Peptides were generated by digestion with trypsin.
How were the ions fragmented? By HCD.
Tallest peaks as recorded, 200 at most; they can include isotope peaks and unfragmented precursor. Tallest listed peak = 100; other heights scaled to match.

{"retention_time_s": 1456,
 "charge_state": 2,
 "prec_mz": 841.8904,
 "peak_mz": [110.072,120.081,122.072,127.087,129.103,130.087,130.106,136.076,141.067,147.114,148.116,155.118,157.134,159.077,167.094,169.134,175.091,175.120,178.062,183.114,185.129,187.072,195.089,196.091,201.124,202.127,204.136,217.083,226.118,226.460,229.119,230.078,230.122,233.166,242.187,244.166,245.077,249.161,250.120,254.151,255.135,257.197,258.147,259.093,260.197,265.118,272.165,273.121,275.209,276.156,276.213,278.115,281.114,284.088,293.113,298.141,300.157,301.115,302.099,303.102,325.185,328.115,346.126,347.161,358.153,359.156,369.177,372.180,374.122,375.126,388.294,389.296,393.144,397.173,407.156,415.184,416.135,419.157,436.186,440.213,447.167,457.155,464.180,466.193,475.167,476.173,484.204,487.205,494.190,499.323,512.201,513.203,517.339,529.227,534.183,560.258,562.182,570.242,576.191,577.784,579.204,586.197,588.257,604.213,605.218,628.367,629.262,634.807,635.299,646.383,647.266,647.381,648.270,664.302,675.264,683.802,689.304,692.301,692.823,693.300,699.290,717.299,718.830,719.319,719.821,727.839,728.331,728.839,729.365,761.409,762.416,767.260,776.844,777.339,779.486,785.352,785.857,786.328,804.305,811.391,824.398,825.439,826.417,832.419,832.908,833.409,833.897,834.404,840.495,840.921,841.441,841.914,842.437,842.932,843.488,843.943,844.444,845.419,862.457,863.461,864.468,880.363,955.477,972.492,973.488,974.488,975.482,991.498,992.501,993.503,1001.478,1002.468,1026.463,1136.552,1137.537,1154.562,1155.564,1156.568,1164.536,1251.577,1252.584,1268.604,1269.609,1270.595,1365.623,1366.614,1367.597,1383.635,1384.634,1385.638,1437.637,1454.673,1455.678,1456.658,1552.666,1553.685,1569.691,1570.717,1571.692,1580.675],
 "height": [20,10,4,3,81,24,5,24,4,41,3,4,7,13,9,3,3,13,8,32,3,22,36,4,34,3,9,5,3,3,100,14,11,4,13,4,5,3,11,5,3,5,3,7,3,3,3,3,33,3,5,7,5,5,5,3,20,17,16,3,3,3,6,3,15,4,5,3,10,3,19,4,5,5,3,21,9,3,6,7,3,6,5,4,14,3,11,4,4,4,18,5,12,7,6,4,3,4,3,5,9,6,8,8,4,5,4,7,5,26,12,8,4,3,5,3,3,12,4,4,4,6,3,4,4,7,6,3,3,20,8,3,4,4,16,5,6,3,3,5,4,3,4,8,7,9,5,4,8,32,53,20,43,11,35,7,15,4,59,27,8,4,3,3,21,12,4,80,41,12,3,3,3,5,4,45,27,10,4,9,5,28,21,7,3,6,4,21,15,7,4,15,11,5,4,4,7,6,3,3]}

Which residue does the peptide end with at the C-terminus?
Lysine, i.e. K.

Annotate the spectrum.
y1 +K at 147.114, y2 +K at 275.209, y3 +L at 388.294, y4 +E at 517.339, y5 +E at 646.383, y6 +D at 761.409, y7 +T at 862.457, y8 +E at 991.498, y9 +Y at 1154.562, y9++ at 577.784, y10 +N at 1268.604, y10++ at 634.807, y11 +D at 1383.635, y12 +A at 1454.673, y12++ at 727.839, y13 +D at 1569.691, y13++ at 785.352, b2 +LD at 229.119, b3 +A at 300.157, b4 +D at 415.184, b5 +N at 529.227, y1-H2O at 129.103, y1-NH3 at 130.087, y2-H2O at 257.197, y4-H2O at 499.323, y5-H2O at 628.367, y7-H2O at 844.444, y8-H2O at 973.488, y9-H2O at 1136.552, y9-NH3 at 1137.537, y10-NH3 at 1251.577, y11-H2O at 1365.623, y11-NH3 at 1366.614, y11-NH3++ at 683.802, y12-NH3 at 1437.637, y12-H2O++ at 718.830, y12-NH3++ at 719.319, y13-NH3 at 1552.666, y13-NH3++ at 776.844, b4-H2O at 397.173, b5-NH3 at 512.201, b6-NH3 at 675.264, b7-NH3 at 804.305, a2 at 201.124, a3 at 272.165, int(DA-CO) at 159.077, int(DA) at 187.072, int(TD) at 217.083, int(DN) at 230.078, int(LK) at 242.187, int(DE) at 245.077, int(NY-CO) at 250.120, int(EE) at 259.093, int(YE-CO) at 265.118, int(NY) at 278.115, int(YE) at 293.113, int(ADN) at 301.115, int(DAD) at 302.099, int(ETD-H2O) at 328.115, int(ETD) at 346.126, int(EEL) at 372.180, int(DEE) at 374.122, int(DNY) at 393.144, int(NYE) at 407.156, int(ADNY) at 464.180, int(ETDE) at 475.167, int(DEEL) at 487.205, immonium Y at 136.076, y1-H2O isotope at 130.106, y1 isotope at 148.116, a2 isotope at 202.127, b2 isotope at 230.122, y2 isotope at 276.213, int(DAD) isotope at 303.102, int(DEE) isotope at 375.126, y3 isotope at 389.296, int(ETDE) isotope at 476.173, b5-NH3 isotope at 513.203, y5 isotope at 647.381, y12-NH3++ isotope at 719.821, y6 isotope at 762.416, y13-NH3++ isotope at 777.339, y13++ isotope at 785.857, y7 isotope at 863.461, y7 2nd isotope at 864.468, y8-H2O isotope at 974.488, y8 isotope at 992.501, y8 2nd isotope at 993.503, y9 isotope at 1155.564, y9 2nd isotope at 1156.568, y10-NH3 isotope at 1252.584, y10 isotope at 1269.609, y11 isotope at 1384.634, y11 2nd isotope at 1385.638, y12 isotope at 1455.678

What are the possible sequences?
{"LDADNYETDEELKK": 0.99}